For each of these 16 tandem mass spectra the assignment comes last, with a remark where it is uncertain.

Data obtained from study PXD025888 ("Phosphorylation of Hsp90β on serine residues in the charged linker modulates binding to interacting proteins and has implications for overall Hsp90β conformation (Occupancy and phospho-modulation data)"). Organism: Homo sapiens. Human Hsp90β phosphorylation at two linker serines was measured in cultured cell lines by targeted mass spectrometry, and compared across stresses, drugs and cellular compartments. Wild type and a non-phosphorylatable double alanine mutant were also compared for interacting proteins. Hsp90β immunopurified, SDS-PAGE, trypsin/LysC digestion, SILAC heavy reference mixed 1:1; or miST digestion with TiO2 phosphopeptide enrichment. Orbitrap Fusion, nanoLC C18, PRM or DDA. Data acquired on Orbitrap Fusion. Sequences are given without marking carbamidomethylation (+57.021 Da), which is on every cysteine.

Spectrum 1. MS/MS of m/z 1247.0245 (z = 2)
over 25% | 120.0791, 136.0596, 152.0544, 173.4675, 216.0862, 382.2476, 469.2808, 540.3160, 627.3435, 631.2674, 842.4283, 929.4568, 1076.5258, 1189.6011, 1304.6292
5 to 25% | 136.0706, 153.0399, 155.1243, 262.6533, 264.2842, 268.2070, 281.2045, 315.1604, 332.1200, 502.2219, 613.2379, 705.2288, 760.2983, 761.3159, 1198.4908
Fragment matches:
155.1243 y1 +K[Label:13C(6)15N(2)]
268.2070 y2 +L
382.2476 y3 +N
469.2808 y4 +S
540.3160 y5 +A
627.3435 y6 +S
842.4283 y8 +SQ
929.4568 y9 +S
1076.5258 y10 +F
1189.6011 y11 +L
1304.6292 y12 +D
502.2219 b5-H3PO4
631.2674 b6-H3PO4
760.2983 b7-H3PO4
315.1604 SNL internal
120.0791 Imm-F
Interpretation: GLFS[Phospho]DEEDSEDLFSSQSASNLK[Label:13C(6)15N(2)] (0.95) or GLFSDEEDS[Phospho]EDLFSSQSASNLK[Label:13C(6)15N(2)] (0.05)
Positional isomers that this scan does not fully resolve.

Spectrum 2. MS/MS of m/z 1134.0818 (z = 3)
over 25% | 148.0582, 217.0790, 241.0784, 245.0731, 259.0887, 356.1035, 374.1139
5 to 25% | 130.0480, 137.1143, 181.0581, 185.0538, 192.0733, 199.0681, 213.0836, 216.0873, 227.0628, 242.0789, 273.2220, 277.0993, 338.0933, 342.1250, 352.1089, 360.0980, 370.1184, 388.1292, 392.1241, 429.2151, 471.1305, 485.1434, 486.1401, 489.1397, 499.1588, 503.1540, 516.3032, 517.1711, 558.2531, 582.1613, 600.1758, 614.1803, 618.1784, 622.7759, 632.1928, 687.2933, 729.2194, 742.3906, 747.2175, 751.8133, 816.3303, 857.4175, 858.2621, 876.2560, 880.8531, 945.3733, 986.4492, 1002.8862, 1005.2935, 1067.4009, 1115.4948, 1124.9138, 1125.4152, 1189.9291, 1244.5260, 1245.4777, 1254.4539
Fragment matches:
148.0582 y1 +E
277.0993 y2 +E
392.1241 y3 +D
273.2220 b2 +K[Label:13C(6)15N(2)]K[Label:13C(6)15N(2)]
137.1143 b2++
516.3032 b4 +NE
742.3906 b6 +PE
857.4175 b7 +D
429.2151 b7++
986.4492 b8 +E
1115.4948 b9 +E
558.2531 b9++
1244.5260 b10 +E
622.7759 b10++
687.2933 b11++ +E
751.8133 b12++ +E
816.3303 b13++ +E
880.8531 b14++ +E
945.3733 b15++ +E
1002.8862 b16++ +D
1067.4009 b17++ +E
1124.9138 b18++ +D
130.0480 y1-H2O
259.0887 y2-H2O
374.1139 y3-H2O
503.1540 y4-H2O
618.1784 y5-H2O
747.2175 y6-H2O
876.2560 y7-H2O
1005.2935 y8-H2O
217.0790 ED-CO internal
227.0628 ED-H2O internal
245.0731 ED internal
342.1250 PED internal
360.0980 DED internal
370.1184 EEE-H2O internal
388.1292 EEE internal
489.1397 EDED internal
517.1711 EEEE internal
1125.4152 b18++ 13C
Interpretation: K[Label:13C(6)15N(2)]K[Label:13C(6)15N(2)]NEPEDEEEEEEEEDEDEEEEDEDEE (0.99)

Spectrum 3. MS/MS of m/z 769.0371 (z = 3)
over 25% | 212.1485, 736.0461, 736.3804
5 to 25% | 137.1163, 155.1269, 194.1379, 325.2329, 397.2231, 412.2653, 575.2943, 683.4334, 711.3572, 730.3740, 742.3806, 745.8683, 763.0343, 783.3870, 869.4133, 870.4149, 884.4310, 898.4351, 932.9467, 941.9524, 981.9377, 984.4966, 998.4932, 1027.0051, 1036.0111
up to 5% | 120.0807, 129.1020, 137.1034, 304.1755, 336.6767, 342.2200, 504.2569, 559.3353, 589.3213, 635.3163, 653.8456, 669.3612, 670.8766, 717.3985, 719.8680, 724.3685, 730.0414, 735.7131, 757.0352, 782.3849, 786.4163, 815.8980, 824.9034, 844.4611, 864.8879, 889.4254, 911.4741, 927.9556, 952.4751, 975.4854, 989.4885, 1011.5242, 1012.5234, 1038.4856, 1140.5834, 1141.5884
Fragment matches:
155.1269 y1 +K[Label:13C(6)15N(2)]
212.1485 y2 +G
325.2329 y3 +L
412.2653 y4 +S
559.3353 y5 +F
717.3985 y7 +GT
304.1755 b2 +HR[Label:13C(6)15N(4)]
504.2569 b4 +AE
575.2943 b5 +A
336.6767 b6++ +P
1011.5242 b9 +PLE
589.3213 b10++ +R[Label:13C(6)15N(4)]
653.8456 b11++ +E
711.3572 b12++ +D
137.1163 y1-H2O
194.1379 y2-H2O
786.4163 y8-H3PO4
719.8680 y13-H3PO4++
952.4751 y18-H3PO4++
745.8683 b13-H3PO4++
824.9034 b15-H3PO4++
864.8879 b15-H2O++
898.4351 b16-H3PO4++
941.9524 b17-H3PO4++
981.9377 b17-H2O++
998.4932 b18-H3PO4++
1038.4856 b18-H2O++
1027.0051 b19-H3PO4++
736.3804 parent-H3PO4+++
763.0343 parent-H2O+++
120.0807 Imm-F
1012.5234 b9 13C
Interpretation: HR[Label:13C(6)15N(4)]AEAPPLER[Label:13C(6)15N(4)]EDS[Phospho]GTFSLGK[Label:13C(6)15N(2)] (0.95) or HR[Label:13C(6)15N(4)]AEAPPLER[Label:13C(6)15N(4)]EDSGT[Phospho]FSLGK[Label:13C(6)15N(2)] (0.05)
Positional isomers that this scan does not fully resolve.

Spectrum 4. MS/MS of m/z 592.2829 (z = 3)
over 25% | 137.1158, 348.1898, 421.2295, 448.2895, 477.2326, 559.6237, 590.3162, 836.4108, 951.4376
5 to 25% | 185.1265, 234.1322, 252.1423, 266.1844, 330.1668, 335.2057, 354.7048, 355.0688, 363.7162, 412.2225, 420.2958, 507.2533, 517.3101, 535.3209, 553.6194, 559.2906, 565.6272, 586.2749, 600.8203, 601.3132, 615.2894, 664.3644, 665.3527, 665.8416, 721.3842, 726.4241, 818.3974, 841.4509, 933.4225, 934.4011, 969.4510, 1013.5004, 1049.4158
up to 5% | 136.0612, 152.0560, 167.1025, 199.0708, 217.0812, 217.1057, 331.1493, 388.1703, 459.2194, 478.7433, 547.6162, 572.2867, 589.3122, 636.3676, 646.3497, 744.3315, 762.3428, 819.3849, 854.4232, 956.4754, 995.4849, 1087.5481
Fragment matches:
185.1265 y1 +R[Label:13C(6)15N(4)]
348.1898 y2 +Y
477.2326 y3 +E
590.3162 y4 +I
726.4241 y5 +K[Label:13C(6)15N(2)]
363.7162 y5++
841.4509 y6 +D
421.2295 y6++
956.4754 y7 +D
478.7433 y7++
1013.5004 y8 +G
507.2533 y8++
615.2894 y10++ +SE
266.1844 b2 +R[Label:13C(6)15N(4)]V
762.3428 b6
1049.4158 b9 +GDD
459.2194 y3-H2O
412.2225 y6-H2O++
995.4849 y8-H2O
335.2057 b3-H3PO4
448.2895 b4-H3PO4
535.3209 b5-H3PO4
664.3644 b6-H3PO4
744.3315 b6-H2O
721.3842 b7-H3PO4
836.4108 b8-H3PO4
951.4376 b9-H3PO4
1087.5481 b10-H3PO4
600.8203 b11-H3PO4++
559.6237 parent-H3PO4+++
586.2749 parent-H2O+++
199.0708 SE-H2O internal
217.0812 SE internal
252.1423 DK[Label:13C(6)15N(2)] internal
330.1668 ISE internal
601.3132 b11-H3PO4++ 13C
Interpretation: R[Label:13C(6)15N(4)]VS[Phospho]ISEGDDK[Label:13C(6)15N(2)]IEYR[Label:13C(6)15N(4)] (0.99)

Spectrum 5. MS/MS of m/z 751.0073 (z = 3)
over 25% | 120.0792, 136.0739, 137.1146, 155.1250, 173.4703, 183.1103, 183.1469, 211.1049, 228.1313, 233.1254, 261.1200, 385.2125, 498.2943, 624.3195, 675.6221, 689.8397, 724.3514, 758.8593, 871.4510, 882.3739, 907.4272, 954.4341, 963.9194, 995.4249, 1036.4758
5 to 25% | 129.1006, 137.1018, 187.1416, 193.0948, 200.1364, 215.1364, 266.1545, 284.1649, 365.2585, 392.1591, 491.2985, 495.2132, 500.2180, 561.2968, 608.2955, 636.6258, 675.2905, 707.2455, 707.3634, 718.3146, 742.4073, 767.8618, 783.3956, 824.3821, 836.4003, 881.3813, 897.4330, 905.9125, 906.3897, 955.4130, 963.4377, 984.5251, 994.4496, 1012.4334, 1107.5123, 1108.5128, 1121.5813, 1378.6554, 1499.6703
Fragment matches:
155.1250 y1 +K[Label:13C(6)15N(2)]
284.1649 y2 +E
385.2125 y3 +T
498.2943 y4 +L
742.4073 y6 +MI
871.4510 y7 +E
984.5251 y8 +I
1121.5813 y9 +H
561.2968 y9++
1378.6554 y11 +PC
689.8397 y11++
882.3739 y14++ +MSS[Phospho]
963.9194 y15++ +Y
1012.4334 y16++ +P
675.2905 y16+++
228.1313 b2 +IN
137.1146 y1-H2O
266.1545 y2-H2O
724.3514 y12-H3PO4++
767.8618 y13-H3PO4++
955.4130 y15-NH3++
963.4377 y16-H3PO4++
211.1049 b2-NH3
200.1364 a2
392.1591 PYM internal
136.0739 Imm-Y
675.6221 y16+++ 13C
Interpretation: INPYMSS[Phospho]PCHIEMILTEK[Label:13C(6)15N(2)] (0.95)

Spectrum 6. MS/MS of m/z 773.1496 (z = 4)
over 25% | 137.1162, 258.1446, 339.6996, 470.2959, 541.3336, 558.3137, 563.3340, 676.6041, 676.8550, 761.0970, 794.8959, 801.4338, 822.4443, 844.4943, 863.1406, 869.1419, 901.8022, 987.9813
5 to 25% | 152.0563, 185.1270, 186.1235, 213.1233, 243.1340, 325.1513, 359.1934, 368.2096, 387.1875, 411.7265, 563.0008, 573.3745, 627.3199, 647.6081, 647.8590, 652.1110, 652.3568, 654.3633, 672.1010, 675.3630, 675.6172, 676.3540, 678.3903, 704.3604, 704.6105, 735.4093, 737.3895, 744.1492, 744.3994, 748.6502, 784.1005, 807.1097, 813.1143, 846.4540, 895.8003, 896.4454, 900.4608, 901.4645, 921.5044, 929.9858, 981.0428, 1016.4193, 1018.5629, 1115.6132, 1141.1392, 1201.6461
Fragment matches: nothing assigned
Interpretation: not identified

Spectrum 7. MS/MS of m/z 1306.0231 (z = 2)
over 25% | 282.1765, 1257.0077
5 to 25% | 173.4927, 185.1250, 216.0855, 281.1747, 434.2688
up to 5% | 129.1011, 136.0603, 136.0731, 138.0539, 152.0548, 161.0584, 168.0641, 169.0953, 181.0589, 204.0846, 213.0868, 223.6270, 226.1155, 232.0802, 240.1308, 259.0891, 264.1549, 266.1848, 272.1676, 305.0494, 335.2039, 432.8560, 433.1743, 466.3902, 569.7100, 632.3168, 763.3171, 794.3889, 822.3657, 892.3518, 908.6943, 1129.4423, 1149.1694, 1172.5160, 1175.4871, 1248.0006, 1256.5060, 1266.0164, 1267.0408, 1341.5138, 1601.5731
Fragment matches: nothing assigned
Interpretation: no confident match

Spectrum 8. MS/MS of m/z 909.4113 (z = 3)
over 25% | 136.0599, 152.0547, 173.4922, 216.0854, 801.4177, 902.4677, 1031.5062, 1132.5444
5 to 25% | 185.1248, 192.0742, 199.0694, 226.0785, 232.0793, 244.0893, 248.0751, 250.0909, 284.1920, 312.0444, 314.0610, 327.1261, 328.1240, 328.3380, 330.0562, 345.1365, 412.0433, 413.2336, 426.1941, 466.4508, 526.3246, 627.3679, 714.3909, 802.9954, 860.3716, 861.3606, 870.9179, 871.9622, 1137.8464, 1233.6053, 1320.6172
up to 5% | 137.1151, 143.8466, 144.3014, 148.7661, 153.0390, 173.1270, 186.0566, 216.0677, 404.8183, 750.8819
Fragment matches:
185.1248 y1 +R[Label:13C(6)15N(4)]
284.1920 y2 +V
413.2336 y3 +E
627.3679 y5 +TL
714.3909 y6 +S
801.4177 y7 +S
902.4677 y8 +T
1031.5062 y9 +E
1132.5444 y10 +T
1233.6053 y11 +T
1320.6172 y12 +S
244.0893 b2 +NE
345.1365 b3 +T
226.0785 b2-H2O
327.1261 b3-H2O
426.1941 b4-H2O
328.1240 b3-H2O 13C
Interpretation: NETVSSNSSNNTGNSTTETSSTLEVR[Label:13C(6)15N(4)] (0.99)

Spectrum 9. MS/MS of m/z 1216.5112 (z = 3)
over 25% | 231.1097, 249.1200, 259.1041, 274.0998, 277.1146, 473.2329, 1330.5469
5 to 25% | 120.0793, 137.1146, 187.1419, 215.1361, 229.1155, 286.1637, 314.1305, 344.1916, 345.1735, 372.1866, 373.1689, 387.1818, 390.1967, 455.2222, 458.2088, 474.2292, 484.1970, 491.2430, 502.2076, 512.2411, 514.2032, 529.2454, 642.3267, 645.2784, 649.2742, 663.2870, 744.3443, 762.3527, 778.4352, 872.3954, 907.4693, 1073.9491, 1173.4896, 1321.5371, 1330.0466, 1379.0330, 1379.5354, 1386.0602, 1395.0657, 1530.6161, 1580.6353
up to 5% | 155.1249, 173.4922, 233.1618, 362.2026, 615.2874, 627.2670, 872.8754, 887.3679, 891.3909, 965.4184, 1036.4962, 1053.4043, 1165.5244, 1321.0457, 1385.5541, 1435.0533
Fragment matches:
155.1249 y1 +K[Label:13C(6)15N(2)]
286.1637 y2 +M
458.2088 y4 +GD
529.2454 y5 +A
642.3267 y6 +L
778.4352 y7 +K[Label:13C(6)15N(2)]
907.4693 y8 +E
1379.0330 y23++
277.1146 b2 +EF
390.1967 b3 +I
491.2430 b4 +T
663.2870 b6 +GD
762.3527 b7 +V
891.3909 b8 +E
137.1146 y1-H2O
965.4184 y16-H3PO4++
1173.4896 y20-H3PO4++
1330.0466 y23-H3PO4++
1435.0533 y24-NH3++
259.1041 b2-H2O
372.1866 b3-H2O
473.2329 b4-H2O
645.2784 b6-H2O
744.3443 b7-H2O
249.1200 a2
362.2026 a3
187.1419 IT-CO internal
215.1361 IT internal
229.1155 VE internal
274.0998 TGD internal
314.1305 PTD internal
373.1689 TGDV internal
387.1818 ITGD internal
514.2032 PTDAE internal
120.0793 Imm-F
474.2292 b4-H2O 13C
1330.5469 y23-H3PO4++ 13C
1379.5354 y23++ 13C
Interpretation: EFITGDVEPTDAESEWHS[Phospho]ENEEEEK[Label:13C(6)15N(2)]LAGDMK[Label:13C(6)15N(2)] (0.95)

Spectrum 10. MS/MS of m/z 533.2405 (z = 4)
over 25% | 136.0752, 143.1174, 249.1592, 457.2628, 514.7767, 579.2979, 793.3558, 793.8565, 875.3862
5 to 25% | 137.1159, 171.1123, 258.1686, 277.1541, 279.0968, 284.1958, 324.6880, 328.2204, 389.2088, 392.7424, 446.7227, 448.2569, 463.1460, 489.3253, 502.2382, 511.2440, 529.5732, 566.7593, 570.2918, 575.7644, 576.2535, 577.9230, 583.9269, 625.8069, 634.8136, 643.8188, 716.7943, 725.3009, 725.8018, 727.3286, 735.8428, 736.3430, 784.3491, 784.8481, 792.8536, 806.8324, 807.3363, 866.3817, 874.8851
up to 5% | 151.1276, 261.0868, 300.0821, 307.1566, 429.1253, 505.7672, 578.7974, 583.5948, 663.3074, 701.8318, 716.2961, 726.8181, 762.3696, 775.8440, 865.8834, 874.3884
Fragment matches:
489.3253 y4
328.2204 y5++ +R[Label:13C(6)15N(4)]
392.7424 y6++ +E
457.2628 y7++ +E
514.7767 y8++ +D
579.2979 y9++ +E
643.8188 y10++ +E
171.1123 b2 +GL
284.1958 b3 +L
137.1159 y1-H2O
448.2569 y7-H2O++
505.7672 y8-H2O++
570.2918 y9-H2O++
634.8136 y10-H2O++
735.8428 y12-H3PO4++
793.3558 y13-H3PO4++
874.8851 y14-H3PO4++
143.1174 a2
249.1592 LY-CO internal
277.1541 LY internal
279.0968 YD internal
136.0752 Imm-Y
736.3430 y12-H3PO4++ 13C
793.8565 y13-H3PO4++ 13C
875.3862 y14-H3PO4++ 13C
Interpretation: GLLYDS[Phospho]DEEDEER[Label:13C(6)15N(4)]PAR[Label:13C(6)15N(4)]K[Label:13C(6)15N(2)] (0.99)

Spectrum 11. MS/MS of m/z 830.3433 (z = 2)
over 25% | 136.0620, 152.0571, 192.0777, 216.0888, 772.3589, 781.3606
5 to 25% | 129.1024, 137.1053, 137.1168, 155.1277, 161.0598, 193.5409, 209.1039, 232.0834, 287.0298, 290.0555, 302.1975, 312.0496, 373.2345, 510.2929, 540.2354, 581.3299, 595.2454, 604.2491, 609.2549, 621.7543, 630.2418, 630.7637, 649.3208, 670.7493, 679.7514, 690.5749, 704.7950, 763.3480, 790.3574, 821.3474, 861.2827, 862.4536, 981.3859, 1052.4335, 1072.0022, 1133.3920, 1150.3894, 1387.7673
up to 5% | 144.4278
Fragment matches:
155.1277 y1 +K[Label:13C(6)15N(2)]
302.1975 y2 +F
373.2345 y3 +A
510.2929 y4 +H
581.3299 y5 +A
540.2354 b4
1150.3894 b10
679.7514 b12++ +HA
137.1168 y1-H2O
609.2549 b5-H3PO4
981.3859 b9-H3PO4
1052.4335 b10-H3PO4
595.2454 b11-H3PO4++
630.7637 b12-H3PO4++
670.7493 b12-H2O++
781.3606 parent-H3PO4++
821.3474 parent-H2O++
209.1039 AH internal
Interpretation: ER[Label:13C(6)15N(4)]EDS[Phospho]GDAEAHAFK[Label:13C(6)15N(2)] (0.99)

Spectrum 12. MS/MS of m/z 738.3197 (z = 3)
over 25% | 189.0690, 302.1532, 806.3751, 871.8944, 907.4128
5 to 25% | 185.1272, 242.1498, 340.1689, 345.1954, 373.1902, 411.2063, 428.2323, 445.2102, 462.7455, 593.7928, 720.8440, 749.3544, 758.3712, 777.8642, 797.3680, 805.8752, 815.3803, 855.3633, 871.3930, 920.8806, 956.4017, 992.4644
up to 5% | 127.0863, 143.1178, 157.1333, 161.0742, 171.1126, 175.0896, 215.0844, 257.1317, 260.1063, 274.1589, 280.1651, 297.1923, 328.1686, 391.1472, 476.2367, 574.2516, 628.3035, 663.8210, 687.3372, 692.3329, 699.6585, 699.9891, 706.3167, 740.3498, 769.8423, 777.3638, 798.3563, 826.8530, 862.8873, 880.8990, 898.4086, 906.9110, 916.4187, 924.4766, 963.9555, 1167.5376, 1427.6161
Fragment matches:
185.1272 y1 +R[Label:13C(6)15N(4)]
445.2102 y3 +ME
574.2516 y4 +E
687.3372 y5 +I
758.3712 y6 +A
924.4766 y7 +R[Label:13C(6)15N(4)]
462.7455 y7++
593.7928 y9++ +FD
826.8530 y15++
855.3633 y16++ +G
920.8806 y17++ +M
956.4017 y18++ +A
189.0690 b2 +MG
302.1532 b3 +L
373.1902 b4 +A
628.3035 y10-H3PO4++
663.8210 y11-H3PO4++
692.3329 y12-H3PO4++
720.8440 y13-H3PO4++
749.3544 y14-H3PO4++
777.8642 y15-H3PO4++
806.3751 y16-H3PO4++
871.8944 y17-H3PO4++
907.4128 y18-H3PO4++
963.9555 y19-H3PO4++
992.4644 y20-H3PO4++
161.0742 a2
274.1589 a3
345.1954 a4
143.1178 GL-CO internal
171.1126 GL internal
242.1498 GLA internal
260.1063 AMG internal
Interpretation: MGLAMGGGGGAS[Phospho]FDR[Label:13C(6)15N(4)]AIEMER[Label:13C(6)15N(4)] (0.99)

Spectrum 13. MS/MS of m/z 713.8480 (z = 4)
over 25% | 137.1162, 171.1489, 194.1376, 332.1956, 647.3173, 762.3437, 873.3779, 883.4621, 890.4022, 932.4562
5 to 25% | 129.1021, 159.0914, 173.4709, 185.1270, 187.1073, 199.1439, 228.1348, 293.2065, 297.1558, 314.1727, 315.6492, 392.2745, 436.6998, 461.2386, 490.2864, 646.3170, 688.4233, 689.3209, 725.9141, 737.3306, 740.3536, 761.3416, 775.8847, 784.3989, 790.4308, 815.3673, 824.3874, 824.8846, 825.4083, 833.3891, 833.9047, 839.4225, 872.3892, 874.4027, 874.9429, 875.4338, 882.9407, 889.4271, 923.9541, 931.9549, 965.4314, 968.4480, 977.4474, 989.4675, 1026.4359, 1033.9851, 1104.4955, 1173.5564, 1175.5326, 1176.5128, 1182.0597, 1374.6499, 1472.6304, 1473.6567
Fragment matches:
185.1270 y1 +R[Label:13C(6)15N(4)]
332.1956 y2 +F
461.2386 y3 +E
647.3173 y4 +W
762.3437 y5 +D
890.4022 y6 +Q
989.4675 y7 +V
1104.4955 y8 +D
1175.5326 y9 +A
1026.4359 y16++
199.1439 b2 +VV
392.2745 b4 +GK[Label:13C(6)15N(2)]
688.4233 b7 +PAQ
839.4225 b15++
874.9429 b16++ +A
932.4562 b17++ +D
315.6492 y4-NH3++
872.3892 y6-H2O
873.3779 y6-NH3
436.6998 y6-H2O++
977.4474 y16-H3PO4++
1033.9851 y17-H3PO4++
1182.0597 y20-H3PO4++
725.9141 b14-H3PO4++
790.4308 b15-H3PO4++
883.4621 b17-H3PO4++
171.1489 a2
194.1376 GK[Label:13C(6)15N(2)] internal
228.1348 VQ internal
293.2065 VGK[Label:13C(6)15N(2)] internal
297.1558 PAQ internal
159.0914 Imm-W
875.4338 b16++ 13C
Interpretation: VVGK[Label:13C(6)15N(2)]PAQLGTQR[Label:13C(6)15N(4)]S[Phospho]QEADVQDWEFR[Label:13C(6)15N(4)] (0.70) or VVGK[Label:13C(6)15N(2)]PAQLGT[Phospho]QR[Label:13C(6)15N(4)]SQEADVQDWEFR[Label:13C(6)15N(4)] (0.30)
Positional isomers that this scan does not fully resolve.

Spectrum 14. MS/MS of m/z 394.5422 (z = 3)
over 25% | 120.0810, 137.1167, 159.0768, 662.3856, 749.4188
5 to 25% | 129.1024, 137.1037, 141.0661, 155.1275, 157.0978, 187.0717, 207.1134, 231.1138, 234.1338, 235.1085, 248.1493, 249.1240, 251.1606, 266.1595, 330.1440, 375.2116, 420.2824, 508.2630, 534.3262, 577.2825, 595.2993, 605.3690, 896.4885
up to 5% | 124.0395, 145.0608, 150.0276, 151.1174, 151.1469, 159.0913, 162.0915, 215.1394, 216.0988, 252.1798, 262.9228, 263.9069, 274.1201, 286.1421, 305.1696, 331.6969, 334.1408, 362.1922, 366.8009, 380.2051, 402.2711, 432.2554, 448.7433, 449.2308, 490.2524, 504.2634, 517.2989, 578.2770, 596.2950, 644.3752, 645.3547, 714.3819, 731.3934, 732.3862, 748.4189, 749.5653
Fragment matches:
155.1275 y1 +K[Label:13C(6)15N(2)]
420.2824 y3 +K[Label:13C(6)15N(2)]E
534.3262 y4 +N
605.3690 y5 +A
662.3856 y6 +G
331.6969 y6++
749.4188 y7 +S
375.2116 y7++
896.4885 y8 +F
448.7433 y8++
157.0978 b2 +VG
286.1421 b3 +E
137.1167 y1-H2O
266.1595 y2-H2O
402.2711 y3-H2O
517.2989 y4-NH3
644.3752 y6-H2O
645.3547 y6-NH3
732.3862 y7-NH3
504.2634 y9-H2O++
129.1024 a2
145.0608 SG internal
159.0768 GE-CO internal
187.0717 GE internal
207.1134 FS-CO internal
216.0988 SGA internal
235.1085 FS internal
251.1606 NK[Label:13C(6)15N(2)] internal
330.1440 SGAN internal
334.1408 GEF internal
362.1922 NK[Label:13C(6)15N(2)]E-H2O internal
380.2051 NK[Label:13C(6)15N(2)]E internal
120.0810 Imm-F
Interpretation: VGEFSGANK[Label:13C(6)15N(2)]EK[Label:13C(6)15N(2)] (0.99)

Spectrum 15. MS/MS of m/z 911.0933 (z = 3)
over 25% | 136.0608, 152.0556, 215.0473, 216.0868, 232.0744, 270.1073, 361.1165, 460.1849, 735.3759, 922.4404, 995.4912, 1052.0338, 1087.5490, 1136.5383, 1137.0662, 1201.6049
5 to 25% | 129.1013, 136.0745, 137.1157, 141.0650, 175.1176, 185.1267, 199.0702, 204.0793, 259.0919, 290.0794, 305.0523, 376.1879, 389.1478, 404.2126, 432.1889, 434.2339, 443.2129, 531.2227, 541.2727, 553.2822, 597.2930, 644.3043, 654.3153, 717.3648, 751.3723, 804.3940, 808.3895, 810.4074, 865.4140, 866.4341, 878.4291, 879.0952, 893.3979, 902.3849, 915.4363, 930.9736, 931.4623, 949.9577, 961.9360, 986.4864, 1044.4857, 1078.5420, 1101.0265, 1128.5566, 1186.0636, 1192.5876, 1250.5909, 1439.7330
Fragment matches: nothing assigned
Interpretation: unassigned

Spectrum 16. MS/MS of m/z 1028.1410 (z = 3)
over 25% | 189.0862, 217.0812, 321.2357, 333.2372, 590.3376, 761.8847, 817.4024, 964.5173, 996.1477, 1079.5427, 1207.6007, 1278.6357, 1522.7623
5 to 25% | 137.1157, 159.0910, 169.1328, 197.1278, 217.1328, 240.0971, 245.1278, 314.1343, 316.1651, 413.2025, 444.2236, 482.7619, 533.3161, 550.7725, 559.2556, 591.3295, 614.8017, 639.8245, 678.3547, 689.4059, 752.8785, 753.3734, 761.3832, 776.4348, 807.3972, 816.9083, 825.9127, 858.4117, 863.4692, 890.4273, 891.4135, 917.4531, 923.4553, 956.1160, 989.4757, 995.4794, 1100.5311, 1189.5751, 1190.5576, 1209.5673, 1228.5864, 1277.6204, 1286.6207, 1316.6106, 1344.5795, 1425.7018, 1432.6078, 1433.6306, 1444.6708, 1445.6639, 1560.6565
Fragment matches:
321.2357 y2 +R[Label:13C(6)15N(4)]K[Label:13C(6)15N(2)]
533.3161 y4 +PD
590.3376 y5 +G
689.4059 y6 +V
776.4348 y7 +S
863.4692 y8 +S
964.5173 y9 +T
482.7619 y9++
1079.5427 y10 +D
1207.6007 y11 +Q
1278.6357 y12 +A
639.8245 y12++
1425.7018 y13 +F
1522.7623 y14 +P
761.8847 y14++
825.9127 y15++ +Q
890.4273 y16++ +E
956.1160 y25+++
217.0812 b2 +SE
314.1343 b3 +P
413.2025 b4 +V
678.3547 b6 +K[Label:13C(6)15N(2)]E
807.3972 b7 +E
1432.6078 b12
1560.6565 b13 +Q
137.1157 y1-H2O
752.8785 y14-H2O++
753.3734 y14-NH3++
816.9083 y15-H2O++
817.4024 y15-NH3++
1286.6207 y23-H3PO4++
189.0862 a2
995.4794 parent-H3PO4+++
169.1328 PV-CO internal
197.1278 PV internal
217.1328 PF-CO internal
245.1278 PF internal
316.1651 PFA internal
333.2372 PVK[Label:13C(6)15N(2)] internal
444.2236 QPFA internal
559.2556 PFAQD internal
591.3295 PVK[Label:13C(6)15N(2)]EE internal
1433.6306 b12 13C
Interpretation: SEPVK[Label:13C(6)15N(2)]EES[Phospho]SELEQPFAQDTSSVGPDR[Label:13C(6)15N(4)]K[Label:13C(6)15N(2)] (0.55) or SEPVK[Label:13C(6)15N(2)]EESS[Phospho]ELEQPFAQDTSSVGPDR[Label:13C(6)15N(4)]K[Label:13C(6)15N(2)] (0.45)
Positional isomers that this scan does not fully resolve.